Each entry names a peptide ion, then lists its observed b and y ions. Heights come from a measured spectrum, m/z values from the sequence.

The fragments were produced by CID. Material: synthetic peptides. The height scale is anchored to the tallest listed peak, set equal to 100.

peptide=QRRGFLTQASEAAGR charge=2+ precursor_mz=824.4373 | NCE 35
374.215	11	y4
441.268	6	b3
637.834	6	b11^2
661.326	3	y7
673.352	3	b12^2
682.357	17	y13^2
708.871	3	b13^2
737.381	100	b14^2
758.442	8	b6
760.408	22	y14^2
789.385	8	y8
890.433	6	y9
1150.585	3	y11
1207.607	17	y12
1274.660	8	b11
1363.708	6	y13
1473.756	8	b14

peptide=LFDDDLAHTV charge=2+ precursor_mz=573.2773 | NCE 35
261.160	19	b2
356.193	8	y3
376.187	6	b3
385.688	33	y7^2
427.230	10	y4
491.214	8	b4
514.738	15	b9^2
516.735	6	y9^2
540.314	10	y5
606.241	6	b5
655.341	8	y6
719.325	6	b6
770.368	15	y7
790.362	6	b7
885.395	100	y8
927.421	6	b8
1032.463	8	y9

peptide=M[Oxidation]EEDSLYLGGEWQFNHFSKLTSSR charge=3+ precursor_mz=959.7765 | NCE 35
277.085	2	b2
406.128	5	b3
450.231	2	y4
521.155	6	b4
531.788	1	y9^2
563.315	3	y5
588.810	2	y10^2
608.187	3	b5
662.344	3	y11^2
691.410	2	y6
721.271	4	b6
726.373	3	y12^2
778.442	4	y7
819.413	15	y13^2
884.334	13	b7
912.445	28	y15^2
925.510	5	y8
940.956	100	y16^2
997.418	62	b8
1050.444	1	b17^2
1054.440	4	b9
1062.569	2	y9
1079.029	96	y18^2
1135.571	24	y19^2
1176.612	2	y10
1179.087	34	y20^2
1214.549	1	b20^2
1236.601	38	y21^2
1240.504	1	b11
1301.122	33	y22^2
1323.680	2	y11
1352.105	1	b23^2
1365.643	4	y23^2

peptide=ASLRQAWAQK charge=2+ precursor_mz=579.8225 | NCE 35
275.171	10	y2
346.208	26	y3
407.222	8	b7^2
428.262	16	b4
442.741	16	b8^2
444.246	5	y7^2
500.788	10	y8^2
506.770	11	b9^2
532.288	23	y4
544.304	7	y9^2
556.320	10	b5
603.325	8	y5
627.357	36	b6
731.383	8	y6
813.437	82	b7
884.474	100	b8
887.485	3	y7
1012.532	80	b9

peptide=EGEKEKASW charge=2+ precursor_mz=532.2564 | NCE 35
187.071	2	b2
205.097	37	y1
246.134	5	y4^2
292.129	41	y2
316.114	6	b3
363.166	8	y3
374.703	17	y6^2
386.695	3	b7^2
430.211	29	b8^2
439.224	38	y7^2
444.209	8	b4
467.735	100	y8^2
491.261	23	y4
573.251	6	b5
620.304	24	y5
701.346	8	b6
748.399	16	y6
772.384	15	b7
859.416	26	b8
877.441	8	y7
934.463	3	y8